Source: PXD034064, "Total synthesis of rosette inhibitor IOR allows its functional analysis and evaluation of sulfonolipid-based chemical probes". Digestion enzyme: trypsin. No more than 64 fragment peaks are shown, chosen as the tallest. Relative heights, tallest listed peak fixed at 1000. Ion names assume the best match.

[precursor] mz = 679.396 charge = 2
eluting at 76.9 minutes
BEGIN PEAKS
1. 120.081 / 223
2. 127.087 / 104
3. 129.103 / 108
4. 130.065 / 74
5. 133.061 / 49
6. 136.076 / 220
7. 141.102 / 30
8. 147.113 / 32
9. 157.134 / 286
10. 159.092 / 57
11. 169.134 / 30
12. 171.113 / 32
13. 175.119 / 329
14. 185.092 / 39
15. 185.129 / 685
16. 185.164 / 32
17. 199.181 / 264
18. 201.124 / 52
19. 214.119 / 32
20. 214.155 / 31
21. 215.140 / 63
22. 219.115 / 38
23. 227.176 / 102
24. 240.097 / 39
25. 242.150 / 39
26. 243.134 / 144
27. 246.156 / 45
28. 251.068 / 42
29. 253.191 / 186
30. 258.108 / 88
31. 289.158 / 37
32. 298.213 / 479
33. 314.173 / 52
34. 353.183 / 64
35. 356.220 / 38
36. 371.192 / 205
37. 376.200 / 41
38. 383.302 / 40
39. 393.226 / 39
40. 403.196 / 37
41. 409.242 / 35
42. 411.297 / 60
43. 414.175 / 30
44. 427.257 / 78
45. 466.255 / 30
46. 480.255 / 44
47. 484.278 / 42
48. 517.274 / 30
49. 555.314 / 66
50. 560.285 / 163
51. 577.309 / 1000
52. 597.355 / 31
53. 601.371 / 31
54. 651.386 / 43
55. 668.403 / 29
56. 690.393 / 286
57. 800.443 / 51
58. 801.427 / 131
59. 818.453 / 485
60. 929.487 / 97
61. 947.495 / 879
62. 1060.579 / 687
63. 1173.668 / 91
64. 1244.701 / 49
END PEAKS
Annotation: {"y1": 175.119, "y2": 246.156, "y3": 393.226, "y4": 480.255, "y5": 577.309, "y6": 690.393, "y7": 818.453, "y8": 947.495, "y9": 1060.579, "y10": 1173.668, "y11": 1244.701, "b2": 185.129, "b3": 298.213, "b4": 411.297, "b6": 668.403, "y3-17": 376.200, "y5-17": 560.285, "y7-18": 800.443, "y7-17": 801.427, "y8-18": 929.487, "a2": 157.134, "a4": 383.302, "internal PS": 185.092, "internal II-28": 199.181, "internal QL-28": 214.155, "internal IE-28": 215.140, "internal II": 227.176, "internal EQ-18": 240.097, "internal QL": 242.150, "internal IE": 243.134, "internal EQ": 258.108, "internal IEQ-18": 353.183, "internal IIE": 356.220, "internal IEQ": 371.192, "internal PSFA": 403.196, "internal AIIE": 427.257, "internal IIEQ": 484.278, "imm(F)": 120.081}
Candidate: LAIIEQLPSFAR
ID confidence: 99%
Other candidates: nothing close
Modifications: none; Share of listed intensity explained: 83%; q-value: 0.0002; Source protein: Uncharacterized protein (PTSG_06936, F2UF84); Protein's organism: Salpingoeca rosetta; Neutral mass: 1356.777 Da; Order not shown by the fragments: none